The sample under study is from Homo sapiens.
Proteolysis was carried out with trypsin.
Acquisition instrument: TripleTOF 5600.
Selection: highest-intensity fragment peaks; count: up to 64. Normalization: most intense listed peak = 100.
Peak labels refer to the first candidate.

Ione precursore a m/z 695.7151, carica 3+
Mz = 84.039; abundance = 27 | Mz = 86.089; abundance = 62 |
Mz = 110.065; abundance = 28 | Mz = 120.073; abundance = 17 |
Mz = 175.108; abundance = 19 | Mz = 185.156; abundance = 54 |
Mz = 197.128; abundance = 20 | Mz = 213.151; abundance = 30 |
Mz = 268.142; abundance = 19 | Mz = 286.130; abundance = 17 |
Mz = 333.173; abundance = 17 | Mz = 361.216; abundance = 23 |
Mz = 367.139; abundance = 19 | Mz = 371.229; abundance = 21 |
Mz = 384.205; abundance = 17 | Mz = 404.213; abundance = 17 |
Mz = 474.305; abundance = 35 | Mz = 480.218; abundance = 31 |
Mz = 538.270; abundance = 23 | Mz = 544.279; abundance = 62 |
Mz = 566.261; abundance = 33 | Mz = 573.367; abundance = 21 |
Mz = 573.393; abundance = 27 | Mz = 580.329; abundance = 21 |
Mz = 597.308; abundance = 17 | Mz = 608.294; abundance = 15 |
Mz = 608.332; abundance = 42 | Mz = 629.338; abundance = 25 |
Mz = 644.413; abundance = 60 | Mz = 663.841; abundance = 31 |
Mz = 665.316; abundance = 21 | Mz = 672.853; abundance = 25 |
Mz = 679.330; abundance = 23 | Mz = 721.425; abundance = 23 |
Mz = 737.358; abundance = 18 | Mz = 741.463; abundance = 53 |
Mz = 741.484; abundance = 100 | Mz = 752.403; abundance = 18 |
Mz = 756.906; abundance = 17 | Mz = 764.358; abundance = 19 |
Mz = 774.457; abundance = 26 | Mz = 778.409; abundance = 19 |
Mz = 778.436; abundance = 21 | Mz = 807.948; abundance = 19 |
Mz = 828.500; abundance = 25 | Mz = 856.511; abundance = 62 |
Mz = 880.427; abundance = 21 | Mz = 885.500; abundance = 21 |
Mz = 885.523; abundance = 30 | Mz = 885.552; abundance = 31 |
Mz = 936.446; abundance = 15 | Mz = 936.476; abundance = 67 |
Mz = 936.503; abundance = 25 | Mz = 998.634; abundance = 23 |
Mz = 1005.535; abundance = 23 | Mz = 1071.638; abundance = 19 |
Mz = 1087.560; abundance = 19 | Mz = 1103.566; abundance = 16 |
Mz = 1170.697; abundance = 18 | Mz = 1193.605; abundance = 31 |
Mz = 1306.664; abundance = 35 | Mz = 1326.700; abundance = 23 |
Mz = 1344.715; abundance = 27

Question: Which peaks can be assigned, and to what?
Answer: {"361.216": "y3 +VSR", "474.305": "y4 +L", "573.367": "y5 +V", "644.413": "y6 +A", "741.463": "y7 +P", "371.229": "y7 2+", "828.500": "y8 +S", "885.523": "y9 +G", "807.948": "y16 2+", "608.332": "b5", "778.436": "b7 +IG", "1087.560": "b10 +HGD", "544.279": "b10 2+", "629.338": "b12 2+ +LG", "672.853": "b13 2+ +S", "663.841": "b13-H2O 2+", "197.128": "a2", "580.329": "a5", "367.139": "GHGD internal", "384.205": "VFH internal"}

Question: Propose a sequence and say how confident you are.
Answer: [Gln->pyro-Glu]-QLVFHIGHGDLGSPAVLVSR (very high, 99%)

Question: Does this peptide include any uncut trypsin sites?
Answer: None.